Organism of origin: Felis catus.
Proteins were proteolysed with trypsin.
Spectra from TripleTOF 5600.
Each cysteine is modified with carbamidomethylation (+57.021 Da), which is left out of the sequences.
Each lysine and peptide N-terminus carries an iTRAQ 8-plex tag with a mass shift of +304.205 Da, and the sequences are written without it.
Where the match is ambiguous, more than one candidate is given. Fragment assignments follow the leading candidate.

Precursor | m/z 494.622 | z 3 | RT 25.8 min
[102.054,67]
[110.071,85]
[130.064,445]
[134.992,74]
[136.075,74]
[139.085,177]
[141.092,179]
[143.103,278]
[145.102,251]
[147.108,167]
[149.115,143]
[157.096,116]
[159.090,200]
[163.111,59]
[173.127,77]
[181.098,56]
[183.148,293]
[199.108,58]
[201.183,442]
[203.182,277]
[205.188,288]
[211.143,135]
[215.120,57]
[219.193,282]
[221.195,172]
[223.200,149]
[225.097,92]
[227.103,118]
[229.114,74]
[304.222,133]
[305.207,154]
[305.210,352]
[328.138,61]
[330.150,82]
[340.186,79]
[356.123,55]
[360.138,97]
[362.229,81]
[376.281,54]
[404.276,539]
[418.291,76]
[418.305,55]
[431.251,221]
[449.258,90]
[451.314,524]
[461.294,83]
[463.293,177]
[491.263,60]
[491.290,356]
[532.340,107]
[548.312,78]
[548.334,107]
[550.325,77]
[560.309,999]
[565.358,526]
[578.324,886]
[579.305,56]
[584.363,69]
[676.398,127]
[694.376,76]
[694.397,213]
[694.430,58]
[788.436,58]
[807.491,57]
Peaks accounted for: Imm-E = 102.054, Imm-W = 159.090, tag ion = 305.210, PLE internal = 340.186, y1 = 451.314, a1 = 463.293, b1 = 491.290, y2-NH3 = 548.334, a2 = 550.325, b2-H2O = 560.309, y2 = 565.358, b2 = 578.324, y3-H2O = 676.398, y3 = 694.397, y4 = 807.491
Assignment: WSPLENK
How sure: firm, 99%
PTMs: only the fixed ones | Elemental formula: C54[13C]14H108N16[15N]2O18 | Stretches of unproven order: none